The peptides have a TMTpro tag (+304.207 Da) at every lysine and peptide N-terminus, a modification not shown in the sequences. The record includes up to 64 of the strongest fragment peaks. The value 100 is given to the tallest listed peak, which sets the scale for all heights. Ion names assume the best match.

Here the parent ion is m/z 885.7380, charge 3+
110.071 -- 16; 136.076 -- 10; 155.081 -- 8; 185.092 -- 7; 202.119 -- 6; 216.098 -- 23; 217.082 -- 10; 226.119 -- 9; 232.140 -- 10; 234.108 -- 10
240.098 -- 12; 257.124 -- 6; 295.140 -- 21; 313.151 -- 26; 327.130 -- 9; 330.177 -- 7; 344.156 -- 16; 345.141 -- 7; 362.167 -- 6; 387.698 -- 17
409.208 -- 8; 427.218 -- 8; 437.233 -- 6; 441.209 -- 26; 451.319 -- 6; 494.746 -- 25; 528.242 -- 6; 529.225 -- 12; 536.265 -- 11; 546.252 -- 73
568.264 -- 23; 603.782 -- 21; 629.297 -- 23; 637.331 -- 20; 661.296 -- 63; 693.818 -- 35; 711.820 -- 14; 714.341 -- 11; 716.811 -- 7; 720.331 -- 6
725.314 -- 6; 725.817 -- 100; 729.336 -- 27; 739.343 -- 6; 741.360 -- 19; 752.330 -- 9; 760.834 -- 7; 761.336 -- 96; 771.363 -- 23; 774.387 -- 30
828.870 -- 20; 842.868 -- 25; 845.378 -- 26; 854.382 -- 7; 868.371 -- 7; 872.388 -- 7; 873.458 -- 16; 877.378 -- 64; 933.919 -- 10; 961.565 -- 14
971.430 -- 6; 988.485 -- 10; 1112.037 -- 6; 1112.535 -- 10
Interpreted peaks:
- 234.108: y2 +QS
- 362.167: y3 +Q
- 546.252: y5 +PS
- 714.341: y7 +PA
- 771.363: y8 +G
- 637.331: b3 +NSM
- 774.387: b4 +H
- 387.698: b4^2+
- 873.458: b5 +V
- 437.233: b5^2+
- 988.485: b6 +D
- 494.746: b6^2+
- 568.264: b7^2+ +M[+15.9949]
- 603.782: b8^2+ +A
- 661.296: b9^2+ +D
- 725.817: b10^2+ +E
- 761.336: b11^2+ +A
- 842.868: b12^2+ +Y
- 971.430: b15^2+ +SIG
- 216.098: y2-H2O
- 217.082: y2-NH3
- 344.156: y3-H2O
- 345.141: y3-NH3
- 528.242: y5-H2O
- 529.225: y5-NH3
- 716.811: b10-H2O^2+
- 752.330: b11-H2O^2+
- 877.378: b13-H2O^2+
- 933.919: b14-H2O^2+
- 155.081: GP internal
- 185.092: PS internal
- 226.119: GPA internal
- 257.124: QQ internal
- 295.140: PSQ-H2O internal
- 313.151: PSQ internal
- 441.209: PSQQ internal
- 110.071: Imm-H
- 136.076: Imm-Y
Peptide call: NSMHVDM[+15.9949]ADEAYSIGPAPSQQS
Confidence in the match: very strong
Mods: oxidation on M7
Formula: C104[13C]7H172N28[15N]2O41S2
Calculated monoisotopic mass: 2654.1913 Da
Precursor mass error: +0.3 ppm
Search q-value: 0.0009
Protein's organism: Mus musculus
Observed mass: 2654.192 Da
Peptide ends: one end was not made by the enzyme

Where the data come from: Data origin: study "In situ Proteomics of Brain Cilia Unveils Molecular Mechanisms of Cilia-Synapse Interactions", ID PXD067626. Species sampled: Mus musculus. Conditions of this sample: extract: streptavidin-enriched biotinylated proteins; fraction: fraction 3. Digestion of the proteins employed trypsin. The experiment used HCD for fragmentation.